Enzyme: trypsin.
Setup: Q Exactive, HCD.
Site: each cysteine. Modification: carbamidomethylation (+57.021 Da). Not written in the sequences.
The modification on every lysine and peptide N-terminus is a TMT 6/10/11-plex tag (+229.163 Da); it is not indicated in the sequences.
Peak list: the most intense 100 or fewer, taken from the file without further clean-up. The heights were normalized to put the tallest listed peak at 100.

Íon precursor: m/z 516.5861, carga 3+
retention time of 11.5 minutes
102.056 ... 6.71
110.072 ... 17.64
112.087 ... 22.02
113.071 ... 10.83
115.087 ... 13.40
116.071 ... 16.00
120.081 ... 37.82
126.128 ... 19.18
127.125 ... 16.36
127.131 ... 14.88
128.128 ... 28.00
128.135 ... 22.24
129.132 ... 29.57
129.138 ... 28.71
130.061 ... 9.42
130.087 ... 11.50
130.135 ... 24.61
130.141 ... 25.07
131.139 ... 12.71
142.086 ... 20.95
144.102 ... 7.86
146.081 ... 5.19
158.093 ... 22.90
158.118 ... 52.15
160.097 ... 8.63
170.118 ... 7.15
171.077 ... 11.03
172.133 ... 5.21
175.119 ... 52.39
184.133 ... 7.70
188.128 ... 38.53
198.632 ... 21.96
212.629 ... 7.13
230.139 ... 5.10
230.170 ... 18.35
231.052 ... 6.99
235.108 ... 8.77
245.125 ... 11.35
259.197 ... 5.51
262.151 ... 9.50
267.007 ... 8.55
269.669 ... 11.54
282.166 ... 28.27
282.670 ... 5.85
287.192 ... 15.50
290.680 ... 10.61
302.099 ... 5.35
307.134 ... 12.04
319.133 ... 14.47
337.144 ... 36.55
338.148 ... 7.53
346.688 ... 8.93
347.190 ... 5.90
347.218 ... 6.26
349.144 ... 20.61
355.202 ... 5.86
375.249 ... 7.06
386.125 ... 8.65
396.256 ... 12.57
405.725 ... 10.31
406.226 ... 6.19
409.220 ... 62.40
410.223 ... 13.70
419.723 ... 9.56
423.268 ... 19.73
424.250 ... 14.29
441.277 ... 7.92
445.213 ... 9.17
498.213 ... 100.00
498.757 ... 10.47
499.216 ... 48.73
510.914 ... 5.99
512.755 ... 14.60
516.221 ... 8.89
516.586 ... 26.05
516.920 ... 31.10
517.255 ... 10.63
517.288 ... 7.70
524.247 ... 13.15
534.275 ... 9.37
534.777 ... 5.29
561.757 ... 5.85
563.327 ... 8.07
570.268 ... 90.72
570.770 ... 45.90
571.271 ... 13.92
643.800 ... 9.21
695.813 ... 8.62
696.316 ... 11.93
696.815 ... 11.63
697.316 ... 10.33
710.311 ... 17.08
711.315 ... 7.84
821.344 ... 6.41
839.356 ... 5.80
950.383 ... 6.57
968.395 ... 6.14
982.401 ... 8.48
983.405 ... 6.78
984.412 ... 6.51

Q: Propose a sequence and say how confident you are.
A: GHREEGEDFSR, near certain

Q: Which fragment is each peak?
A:
  175.119 y1
  262.151 y2
  409.220 y3
  524.247 y4
  710.311 y6
  839.356 y7
  968.395 y8
  287.192 b1
  424.250 b2
  212.629 b2++
  290.680 b3++
  355.202 b4++
  419.723 b5++
  512.755 b7++
  570.268 b8++
  643.800 b9++
  158.093 y1-NH3
  245.125 y2-NH3
  821.344 y7-H2O
  950.383 y8-H2O
  563.327 b3-NH3
  282.166 b3-NH3++
  346.688 b4-NH3++
  561.757 b8-NH3++
  259.197 a1
  396.256 a2
  510.914 prec-NH3+++
  516.586 prec+++
  235.108 internal FS
  302.099 internal GED
  102.056 immonium E
  110.072 immonium H
  112.087 immonium R-NH3
  120.081 immonium F
  230.170 cleaved tag
  126.128 tag reporter
  127.125 tag reporter
  127.131 tag reporter
  128.128 tag reporter
  128.135 tag reporter
  129.132 tag reporter
  129.138 tag reporter
  130.135 tag reporter
  130.141 tag reporter
  131.139 tag reporter
  282.670 b3-NH3++ iso1
  347.190 b4-NH3++ iso1
  410.223 y3 iso1
  516.920 prec+++ iso1
  517.255 prec+++ iso2
  570.770 b8++ iso1
  571.271 b8++ iso2
  711.315 y6 iso1

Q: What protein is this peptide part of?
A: Histidine rich calcium binding protein (Hrc, G5E8J6), residues 72 to 82.

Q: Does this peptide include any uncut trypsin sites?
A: No cut occurred after R3, so the count is 1.

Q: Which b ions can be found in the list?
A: b1, b2, b3, b4, b5, b7, b8 and b9.

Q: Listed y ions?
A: y1, y2, y3, y4, y6, y7 and y8.